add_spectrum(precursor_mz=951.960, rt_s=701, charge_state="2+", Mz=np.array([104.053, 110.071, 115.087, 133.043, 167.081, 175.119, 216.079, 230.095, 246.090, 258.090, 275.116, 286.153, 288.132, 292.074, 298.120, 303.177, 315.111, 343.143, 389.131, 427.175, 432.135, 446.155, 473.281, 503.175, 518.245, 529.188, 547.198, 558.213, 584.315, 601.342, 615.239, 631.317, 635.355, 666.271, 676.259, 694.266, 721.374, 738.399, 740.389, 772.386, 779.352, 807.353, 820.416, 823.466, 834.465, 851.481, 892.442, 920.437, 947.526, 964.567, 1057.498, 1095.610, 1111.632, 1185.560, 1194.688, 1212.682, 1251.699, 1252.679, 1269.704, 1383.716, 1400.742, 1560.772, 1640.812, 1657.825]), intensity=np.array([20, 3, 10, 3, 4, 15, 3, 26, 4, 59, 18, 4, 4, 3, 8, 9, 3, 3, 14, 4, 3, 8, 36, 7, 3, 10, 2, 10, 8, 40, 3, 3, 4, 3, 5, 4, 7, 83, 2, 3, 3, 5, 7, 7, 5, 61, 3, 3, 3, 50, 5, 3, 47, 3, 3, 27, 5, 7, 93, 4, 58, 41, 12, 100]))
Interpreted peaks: imm. M = 104.05, imm. H = 110.07, imm. C(cam) = 133.04, y1+ = 175.12, PC(cam)-CO internal = 230.10, b3+ = 246.09, PC(cam) internal = 258.09, y2-NH3+ = 286.15, y2+ = 303.18, b4+ = 343.14, MPC(cam) internal = 389.13, GMPC(cam) internal = 446.16, y4+ = 473.28, b5+ = 503.18, PC(cam)MGT internal = 547.20, y5-NH3+ = 584.32, y5+ = 601.34, y11++ = 635.36, PC(cam)MGTF internal = 694.27, y6-NH3+ = 721.37, y6+ = 738.40, y14-H2O++ = 820.42, y7+ = 851.48, y8+ = 964.57, y9+ = 1111.63, y10+ = 1212.68, y11-H2O+ = 1251.70, y11-NH3+ = 1252.68, y11+ = 1269.70, y12-NH3+ = 1383.72, y12+ = 1400.74, y13+ = 1560.77, y14-NH3+ = 1640.81, y14+ = 1657.83
Interpretation: GGMPC(cam)MGTFLLHQGIQR
Conf.: very high, 99%
Modifications: carbamidomethylation on C5
Chemical formula: C81H131N25O22S3
Calculated monoisotopic mass: 1901.9063 Da
Share of listed intensity explained: 86%
Bond coverage: 13 of 16
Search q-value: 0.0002
Precursor neutral mass: 1901.905 Da

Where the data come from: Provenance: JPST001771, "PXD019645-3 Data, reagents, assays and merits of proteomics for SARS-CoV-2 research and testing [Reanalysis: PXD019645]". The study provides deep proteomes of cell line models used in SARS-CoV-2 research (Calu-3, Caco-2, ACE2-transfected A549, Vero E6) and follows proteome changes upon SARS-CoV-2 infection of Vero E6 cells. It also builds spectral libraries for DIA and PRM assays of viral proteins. Proteins were proteolysed with trypsin. Instrument = Orbitrap Fusion Lumos.